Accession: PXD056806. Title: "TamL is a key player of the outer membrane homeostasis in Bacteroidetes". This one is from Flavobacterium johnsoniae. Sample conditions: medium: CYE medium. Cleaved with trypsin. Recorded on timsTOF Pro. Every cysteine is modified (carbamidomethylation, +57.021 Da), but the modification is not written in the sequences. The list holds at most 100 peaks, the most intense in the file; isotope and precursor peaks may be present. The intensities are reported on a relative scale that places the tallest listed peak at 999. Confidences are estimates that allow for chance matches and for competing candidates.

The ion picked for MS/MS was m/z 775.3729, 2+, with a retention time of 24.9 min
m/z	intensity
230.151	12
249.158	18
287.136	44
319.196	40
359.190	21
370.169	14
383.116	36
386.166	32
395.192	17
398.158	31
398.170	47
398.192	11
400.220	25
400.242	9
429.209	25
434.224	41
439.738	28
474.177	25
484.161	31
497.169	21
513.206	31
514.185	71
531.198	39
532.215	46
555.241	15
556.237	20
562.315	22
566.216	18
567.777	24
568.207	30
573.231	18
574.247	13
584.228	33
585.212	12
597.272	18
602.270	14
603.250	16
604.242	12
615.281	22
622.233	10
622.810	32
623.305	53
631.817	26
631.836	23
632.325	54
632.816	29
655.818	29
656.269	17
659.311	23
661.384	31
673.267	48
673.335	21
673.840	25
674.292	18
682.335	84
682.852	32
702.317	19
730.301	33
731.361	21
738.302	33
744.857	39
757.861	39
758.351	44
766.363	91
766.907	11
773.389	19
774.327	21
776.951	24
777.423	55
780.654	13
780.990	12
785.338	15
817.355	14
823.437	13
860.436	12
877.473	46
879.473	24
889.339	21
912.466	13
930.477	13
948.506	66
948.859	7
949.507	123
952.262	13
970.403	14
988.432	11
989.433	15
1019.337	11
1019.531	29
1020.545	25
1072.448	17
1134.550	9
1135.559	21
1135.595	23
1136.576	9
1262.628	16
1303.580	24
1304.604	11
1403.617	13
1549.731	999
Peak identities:
* 319.196 = y(3) +ATK
* 434.224 = y(4) +D
* 562.315 = y(5) +K
* 661.384 = y(6) +V
* 877.473 = y(8) +TD
* 948.506 = y(9) +A
* 1019.531 = y(10) +A
* 1134.550 = y(11) +N(+0.98)
* 567.777 = y(11) 2+
* 1262.628 = y(12) +Q
* 631.817 = y(12) 2+
* 682.335 = y(13) 2+ +T
* 531.198 = b(5)
* 673.267 = b(7) +AA
* 889.339 = b(9) +TD
* 988.432 = b(10) +V
* 1403.617 = b(14)
* 702.317 = b(14) 2+
* 230.151 = y(2)-H2O
* 860.436 = y(8)-NH3
* 930.477 = y(9)-H2O
* 622.810 = y(12)-H2O 2+
* 623.305 = y(12)-NH3 2+
* 673.335 = y(13)-H2O 2+
* 398.170 = b(4)-H2O
* 514.185 = b(5)-NH3
* 584.228 = b(6)-H2O
* 585.212 = b(6)-NH3
* 970.403 = b(10)-H2O
* 766.363 = p-H2O 2+
* 1549.731 = p
* 386.166 = int QN(+0.98)AA
* 673.840 = y(13)-H2O 2+ isotope
Top hit: DATQN(+0.98)AATDVKDATK (good) or DATQ(+0.98)NAATDVKDATK (speculative)
Localization is not certain.
Calculated mass: 1548.7267 Da
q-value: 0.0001
Protein: Late embryogenesis abundant protein (SAMN05444388_101126, A0A1M6RQP1)
Taxon: Flavobacterium johnsoniae